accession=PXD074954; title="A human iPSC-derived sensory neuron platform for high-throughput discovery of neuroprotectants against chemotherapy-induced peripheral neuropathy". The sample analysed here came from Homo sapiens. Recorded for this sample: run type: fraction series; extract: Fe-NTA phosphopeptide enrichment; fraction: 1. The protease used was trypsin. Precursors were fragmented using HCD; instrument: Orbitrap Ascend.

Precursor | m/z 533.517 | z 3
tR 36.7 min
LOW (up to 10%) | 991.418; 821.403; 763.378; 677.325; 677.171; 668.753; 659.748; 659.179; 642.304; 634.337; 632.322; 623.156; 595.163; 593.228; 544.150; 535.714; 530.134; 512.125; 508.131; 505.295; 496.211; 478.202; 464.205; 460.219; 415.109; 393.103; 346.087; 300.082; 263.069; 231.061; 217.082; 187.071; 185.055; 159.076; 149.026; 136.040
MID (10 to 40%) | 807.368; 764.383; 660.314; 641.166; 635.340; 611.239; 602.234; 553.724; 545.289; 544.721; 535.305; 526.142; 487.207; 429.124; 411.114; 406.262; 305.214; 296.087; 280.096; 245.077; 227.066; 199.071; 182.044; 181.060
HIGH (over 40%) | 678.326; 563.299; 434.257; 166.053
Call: [+304.2071]-EEDES[+79.9663]DDDNM[+15.9949]
Assignment confidence: very strong
Competing matches: none
PTMs: a TMTpro tag on the N-terminus, phosphorylation on S5 and oxidation on M10; Formula: C51[13C]7H89N12[15N]2O34PS; Theoretical neutral mass: 1597.5299 Da; Explained intensity: 53%; Bond coverage: 6 of 9; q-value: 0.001; Source protein: Proteasome subunit alpha type-3 (PSMA3, P25788); Protein positions: 246-255; Protein's organism: Homo sapiens; Residues the ladder does not order: S5-D8
Ions assigned: 166.053 -> y1 | 217.082 -> int. ED-CO | 227.066 -> int. ED-H2O | 231.061 -> int. DD | 245.077 -> int. ED | 263.069 -> y2-NH3 | 280.096 -> y2 | 305.214 -> tag ion | 346.087 -> y8^3+ | 406.262 -> a1 | 434.257 -> b1 | 535.305 -> a2 | 545.289 -> b2-H2O | 563.299 -> b2 | 660.314 -> b3-H2O | 678.326 -> b3 | 807.368 -> b4 | 991.418 -> b6-H3PO4